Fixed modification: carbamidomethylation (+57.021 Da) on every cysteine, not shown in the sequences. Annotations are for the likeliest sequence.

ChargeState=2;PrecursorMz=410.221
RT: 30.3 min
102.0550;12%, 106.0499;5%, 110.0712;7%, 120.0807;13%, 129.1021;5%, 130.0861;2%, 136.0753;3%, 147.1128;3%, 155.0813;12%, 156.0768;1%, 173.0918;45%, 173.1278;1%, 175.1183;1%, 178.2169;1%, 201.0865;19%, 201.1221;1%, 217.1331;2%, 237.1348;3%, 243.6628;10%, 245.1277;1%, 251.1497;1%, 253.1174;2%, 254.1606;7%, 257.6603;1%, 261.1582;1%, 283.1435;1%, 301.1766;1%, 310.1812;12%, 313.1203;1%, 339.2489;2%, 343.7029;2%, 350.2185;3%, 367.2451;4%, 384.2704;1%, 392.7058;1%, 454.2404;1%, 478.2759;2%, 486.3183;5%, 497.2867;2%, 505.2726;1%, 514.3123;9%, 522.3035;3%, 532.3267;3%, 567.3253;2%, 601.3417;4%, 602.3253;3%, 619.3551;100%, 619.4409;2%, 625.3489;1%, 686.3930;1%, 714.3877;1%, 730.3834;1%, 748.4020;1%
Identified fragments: 102.06 imm. E, 106.05 y1, 120.08 imm. F, 173.09 a2, 201.09 b2, 253.12 y2, 254.16 internal-PR, 261.16 internal-LF, 301.18 y5-H2O^2, 310.18 y5^2, 367.25 internal-PRL, 454.24 b4, 505.27 y4-NH3, 514.31 internal-PRLF, 522.30 y4, 567.33 b5, 601.34 y5-H2O, 602.33 y5-NH3, 619.36 y5, 686.39 a6, 714.39 b6, 730.38 y6-H2O, 748.40 y6
Call: AEPRLFS
P(correct): 0.99
PTMs: none | Calculated mass: 818.4287 Da | Intensity explained: 75% | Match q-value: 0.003 | Order not fixed by the main ion series: none

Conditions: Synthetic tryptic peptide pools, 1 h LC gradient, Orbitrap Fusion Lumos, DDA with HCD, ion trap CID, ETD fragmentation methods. Fragmentation = HCD. Material: synthetic peptides.